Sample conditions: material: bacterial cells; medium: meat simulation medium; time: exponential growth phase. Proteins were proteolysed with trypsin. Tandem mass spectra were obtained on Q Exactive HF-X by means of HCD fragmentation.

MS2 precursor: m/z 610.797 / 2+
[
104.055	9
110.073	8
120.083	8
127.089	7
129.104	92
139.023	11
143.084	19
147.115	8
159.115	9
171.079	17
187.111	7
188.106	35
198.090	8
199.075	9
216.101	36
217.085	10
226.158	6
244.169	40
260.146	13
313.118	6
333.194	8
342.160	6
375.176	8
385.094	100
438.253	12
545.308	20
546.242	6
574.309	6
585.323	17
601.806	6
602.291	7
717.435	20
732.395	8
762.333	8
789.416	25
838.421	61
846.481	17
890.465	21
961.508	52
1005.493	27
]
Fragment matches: [(129.104, "y1-H2O"), (244.169, "y2"), (216.101, "b2"), (188.106, "a2"), (1005.493, "y9"), (789.416, "y7"), (890.465, "y8"), (585.323, "y5"), (438.253, "y4"), (199.075, "b2-NH3"), (147.115, "y1"), (732.395, "y6"), (120.083, "imm F"), (198.090, "b2-H2O"), (110.073, "imm H"), (226.158, "y2-H2O"), (313.118, "b3-H2O"), (342.160, "int(FGH)")]
Peptide call: NTDTGFFGHPK - 99%
Calculated monoisotopic mass: 1219.5622 Da
Share of listed intensity explained: 47%
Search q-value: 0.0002